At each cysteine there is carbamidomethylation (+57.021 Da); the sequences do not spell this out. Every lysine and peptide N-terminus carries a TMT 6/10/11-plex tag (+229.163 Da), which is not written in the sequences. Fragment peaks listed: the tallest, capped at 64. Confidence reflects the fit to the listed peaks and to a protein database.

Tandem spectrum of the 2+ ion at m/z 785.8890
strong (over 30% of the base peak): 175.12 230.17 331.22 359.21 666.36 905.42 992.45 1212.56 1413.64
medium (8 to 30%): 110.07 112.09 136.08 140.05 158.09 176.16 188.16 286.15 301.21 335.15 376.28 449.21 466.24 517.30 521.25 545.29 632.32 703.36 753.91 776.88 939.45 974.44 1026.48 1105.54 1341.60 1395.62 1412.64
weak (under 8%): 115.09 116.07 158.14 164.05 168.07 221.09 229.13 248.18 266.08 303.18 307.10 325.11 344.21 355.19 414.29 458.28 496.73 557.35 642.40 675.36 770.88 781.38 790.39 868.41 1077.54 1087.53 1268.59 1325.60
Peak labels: 112.09 -> immonium R-NH3; 136.08 -> immonium Y; 158.09 -> y1-NH3; 175.12 -> y1; 221.09 -> YG internal; 229.13 -> y2-NH3; 230.17 -> whole tag; 286.15 -> y3-NH3; 303.18 -> y3; 331.22 -> a1; 359.21 -> b1; 449.21 -> y4-NH3; 466.24 -> y4; 517.30 -> a2; 545.29 -> b2; 632.32 -> b3; 666.36 -> y6; 675.36 -> a4; 703.36 -> b4; 776.88 -> p-H2O 2+; 781.38 -> y7; 790.39 -> b5; 868.41 -> y8; 905.42 -> b6; 939.45 -> y9; 974.44 -> b7-H2O; 992.45 -> b7; 1026.48 -> y10; 1077.54 -> a8; 1087.53 -> b8-H2O; 1105.54 -> b8; 1212.56 -> y11; 1268.59 -> b9
Likeliest peptide: EWSASDSIYGAR - 0.99
PTMs: only the fixed ones | Molecular formula: C66[13C]4H104N17[15N]O23 | Monoisotopic mass: 1569.7626 Da | Error: +0.5 ppm | Intensity explained: 66% | From protein: Glutaminyl-peptide cyclotransferase (NEMVEDRAFT_v1g12286, A7SRT3) | Residues: 149-160 | Measured neutral mass: 1569.763 Da

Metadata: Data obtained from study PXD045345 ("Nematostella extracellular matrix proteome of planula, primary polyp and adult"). The sample comes from Nematostella vectensis. Conditions of this sample: material: decellularized mesoglea (extracellular matrix). Digestion was done with trypsin. The measurements were made on Q Exactive.